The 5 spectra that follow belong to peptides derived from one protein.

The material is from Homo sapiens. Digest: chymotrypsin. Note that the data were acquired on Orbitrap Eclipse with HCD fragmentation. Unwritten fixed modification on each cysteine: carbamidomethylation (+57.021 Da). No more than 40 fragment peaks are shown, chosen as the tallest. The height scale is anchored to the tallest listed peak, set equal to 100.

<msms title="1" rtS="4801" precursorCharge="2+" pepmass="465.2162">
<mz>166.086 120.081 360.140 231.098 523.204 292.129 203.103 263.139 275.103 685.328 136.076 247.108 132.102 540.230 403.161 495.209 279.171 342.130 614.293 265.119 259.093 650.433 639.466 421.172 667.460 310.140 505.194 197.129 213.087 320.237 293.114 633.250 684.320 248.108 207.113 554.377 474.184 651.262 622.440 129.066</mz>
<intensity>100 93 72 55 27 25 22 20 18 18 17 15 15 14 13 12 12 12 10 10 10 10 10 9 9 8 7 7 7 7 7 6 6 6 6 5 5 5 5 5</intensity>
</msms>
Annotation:
166.086,y1 +F
279.171,y2 +L
231.098,b2 +TE
360.140,b3 +E
523.204,b4 +Y
651.262,b5 +Q
213.087,b2-H2O
342.130,b3-H2O
505.194,b4-H2O
633.250,b5-H2O
203.103,a2
495.209,a4
259.093,int. EE
265.119,int. EY-CO
275.103,int. EY-H2O
292.129,int. YQ
293.114,int. EY
403.161,int. EYQ-H2O
421.172,int. EYQ
120.081,immonium F
136.076,immonium Y
Rank 1: TEEYQLF [0.95]

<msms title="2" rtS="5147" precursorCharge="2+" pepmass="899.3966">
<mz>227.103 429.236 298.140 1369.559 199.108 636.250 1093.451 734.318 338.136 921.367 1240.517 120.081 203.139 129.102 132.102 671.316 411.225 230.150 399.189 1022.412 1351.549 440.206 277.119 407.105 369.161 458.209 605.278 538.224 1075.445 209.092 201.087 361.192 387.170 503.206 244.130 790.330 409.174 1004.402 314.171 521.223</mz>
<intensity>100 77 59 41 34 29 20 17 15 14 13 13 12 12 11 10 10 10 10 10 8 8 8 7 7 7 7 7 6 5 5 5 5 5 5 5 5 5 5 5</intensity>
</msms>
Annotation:
132.102,y1 +L
203.139,y2 +A
429.236,y4 +PE
230.150,b2 +TK
361.192,b3 +M
521.223,b4 +C
636.250,b5 +D
790.330,b7 +PG
921.367,b8 +M
1022.412,b9 +T
1093.451,b10 +A
1240.517,b11 +F
1369.559,b12 +E
314.171,y3-H2O
411.225,y4-H2O
1004.402,b9-H2O
1075.445,b10-H2O
538.224,b10-H2O²⁺
1351.549,b12-H2O
199.108,int. EP-CO
201.087,int. EA
209.092,int. EP-H2O
227.103,int. EP
277.119,int. FE
298.140,int. PEA
387.170,int. PGMT
407.105,int. MCD
458.209,int. PGMTA
605.278,int. PGMTAF
120.081,immonium F
Rank 1: TKMCDPGMTAFEPEAL [0.99]

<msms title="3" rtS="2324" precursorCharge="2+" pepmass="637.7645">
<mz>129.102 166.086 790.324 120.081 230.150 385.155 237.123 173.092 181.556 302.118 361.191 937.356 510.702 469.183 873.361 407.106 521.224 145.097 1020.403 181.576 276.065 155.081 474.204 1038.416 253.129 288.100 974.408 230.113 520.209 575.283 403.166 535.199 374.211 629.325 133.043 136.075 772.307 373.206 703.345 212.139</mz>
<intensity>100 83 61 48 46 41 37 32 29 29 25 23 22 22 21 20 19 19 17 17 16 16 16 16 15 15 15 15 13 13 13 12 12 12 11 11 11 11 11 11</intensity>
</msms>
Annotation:
166.086,y1 +F
237.123,y2 +A
230.150,b2 +TK
361.191,b3 +M
521.224,b4 +C
790.324,b7 +DPG
937.356,b8 +M(ox)
469.183,b8²⁺
1038.416,b9 +T
575.283,y6-CH4SO
212.139,b2-H2O
772.307,b7-H2O
873.361,b8-CH4SO
974.408,b9-CH4SO
1020.403,b9-H2O
510.702,b9-H2O²⁺
145.097,int. TA-CO
155.081,int. PG
173.092,int. TA
276.065,int. CD
302.118,int. PGM(ox)
403.166,int. PGM(ox)T
407.106,int. MCD
474.204,int. PGM(ox)TA
535.199,int. KMCD
120.081,immonium F
133.043,immonium C(cam)
Rank 1: TKMCDPGM(ox)TAF [0.98]

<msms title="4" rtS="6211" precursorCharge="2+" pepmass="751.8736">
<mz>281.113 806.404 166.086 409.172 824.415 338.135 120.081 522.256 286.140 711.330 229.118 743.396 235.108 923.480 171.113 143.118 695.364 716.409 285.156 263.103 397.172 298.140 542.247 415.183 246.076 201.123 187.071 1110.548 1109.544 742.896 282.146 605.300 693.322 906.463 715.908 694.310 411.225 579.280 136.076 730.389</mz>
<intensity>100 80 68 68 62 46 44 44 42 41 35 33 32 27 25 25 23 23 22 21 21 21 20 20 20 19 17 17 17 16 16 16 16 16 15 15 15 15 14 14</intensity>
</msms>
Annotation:
166.086,y1 +F
281.113,y2 +D
906.463,y8
711.330,b7
824.415,b8 +L
923.480,b9 +V
1109.544,b11 +EG
263.103,y2-H2O
338.135,b3-H2O
409.172,b4-H2O
522.256,b5-H2O
579.280,b6-H2O
693.322,b7-H2O
694.310,b7-NH3
806.404,b8-H2O
143.118,int. LG-CO
171.113,int. LG
187.071,int. EG
201.123,int. VE-CO
229.118,int. VE
285.156,int. LGN
286.140,int. VEG
298.140,int. PEA
411.225,int. PEAL
415.183,int. EGLD
120.081,immonium F
1110.548,b11 13C
Rank 1: EPEALGNLVEGLDF [0.99]

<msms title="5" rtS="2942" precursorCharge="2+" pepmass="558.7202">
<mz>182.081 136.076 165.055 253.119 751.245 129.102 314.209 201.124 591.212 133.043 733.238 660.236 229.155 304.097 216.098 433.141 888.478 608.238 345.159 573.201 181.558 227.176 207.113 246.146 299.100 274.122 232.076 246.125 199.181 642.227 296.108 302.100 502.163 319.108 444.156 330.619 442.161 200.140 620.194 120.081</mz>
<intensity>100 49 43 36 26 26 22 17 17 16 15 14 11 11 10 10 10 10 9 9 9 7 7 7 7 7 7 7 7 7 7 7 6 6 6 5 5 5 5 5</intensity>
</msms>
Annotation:
182.081,y1 +Y
253.119,y2 +A
304.097,b3 +MGD
433.141,b4 +E
591.212,b6 +SA
751.245,b7 +C
502.163,b5-H2O
573.201,b6-H2O
733.238,b7-H2O
232.076,int. AC
274.122,int. CI
302.100,int. GDE
319.108,int. SAC
345.159,int. ACI
133.043,immonium C(cam)
136.076,immonium Y
Rank 1: MGDESACIAY [0.99]

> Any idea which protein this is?
Calcium/calmodulin-dependent protein kinase type II subunit alpha (CAMK2A, Q9UQM7).

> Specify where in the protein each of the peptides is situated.
TEEYQLF (10-16), TKMCDPGMTAF (370-380), TKMCDPGMTAFEPEAL (370-385), EPEALGNLVEGLDF (381-394), MGDESACIAY (422-431).

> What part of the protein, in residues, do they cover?
9% coverage, from 42 of 478 residues.